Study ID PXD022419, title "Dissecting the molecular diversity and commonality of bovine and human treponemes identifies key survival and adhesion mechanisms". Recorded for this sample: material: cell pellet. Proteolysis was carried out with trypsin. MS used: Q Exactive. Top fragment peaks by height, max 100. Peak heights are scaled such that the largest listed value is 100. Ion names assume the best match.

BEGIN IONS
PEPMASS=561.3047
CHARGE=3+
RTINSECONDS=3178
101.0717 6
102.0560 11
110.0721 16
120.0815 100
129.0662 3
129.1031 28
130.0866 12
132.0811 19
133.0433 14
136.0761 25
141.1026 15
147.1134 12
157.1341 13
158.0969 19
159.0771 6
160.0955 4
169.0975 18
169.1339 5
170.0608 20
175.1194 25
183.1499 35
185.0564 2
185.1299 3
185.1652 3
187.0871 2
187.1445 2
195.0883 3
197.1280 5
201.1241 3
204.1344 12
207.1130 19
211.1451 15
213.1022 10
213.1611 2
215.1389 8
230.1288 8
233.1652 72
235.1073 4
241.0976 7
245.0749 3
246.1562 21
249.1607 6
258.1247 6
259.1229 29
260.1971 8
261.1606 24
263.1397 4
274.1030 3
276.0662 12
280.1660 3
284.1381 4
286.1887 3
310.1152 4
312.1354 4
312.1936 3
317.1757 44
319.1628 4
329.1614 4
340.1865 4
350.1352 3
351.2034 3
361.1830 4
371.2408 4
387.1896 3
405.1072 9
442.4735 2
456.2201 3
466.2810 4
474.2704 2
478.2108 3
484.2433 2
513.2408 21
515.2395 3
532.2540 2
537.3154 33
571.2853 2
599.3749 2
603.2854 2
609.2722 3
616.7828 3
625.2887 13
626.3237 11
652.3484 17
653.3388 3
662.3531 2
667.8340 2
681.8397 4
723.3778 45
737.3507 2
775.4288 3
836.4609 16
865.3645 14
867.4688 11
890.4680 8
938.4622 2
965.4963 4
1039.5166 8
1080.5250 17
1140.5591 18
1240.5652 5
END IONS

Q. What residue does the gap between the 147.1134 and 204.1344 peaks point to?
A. A gap of 57.0210 fits glycine (G), residue mass 57.0215.

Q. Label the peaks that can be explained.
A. {"147.11": "y1 +K", "204.13": "y2 +G", "319.16": "y3 +D", "456.22": "y4 +H", "513.24": "y5 +G", "626.32": "y6 +I", "867.47": "y8 +LQ", "1039.52": "y10 +GD", "1140.56": "y11 +T", "261.16": "b2 +FI", "129.10": "y1-H2O", "130.09": "y1-NH3", "737.35": "y7-NH3", "233.17": "a2", "274.10": "int(TGD)", "310.12": "int(GHD)", "312.19": "int(PLT)", "387.19": "int(LTGD)", "484.24": "int(PLTGD)", "101.07": "immonium Q", "110.07": "immonium H", "120.08": "immonium F"}

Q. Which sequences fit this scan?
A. {"FIAPLTGDLQIGHDGK": "secure"}
Probably co-isolated: WAALC[Carbamidomethyl]DEIADAYKR [z=3] - y1 175.12, b2 258.12, b3 329.16, y3 466.28, y4 537.32, y6 723.38, y7 836.46, y9 1080.53, y10 1240.57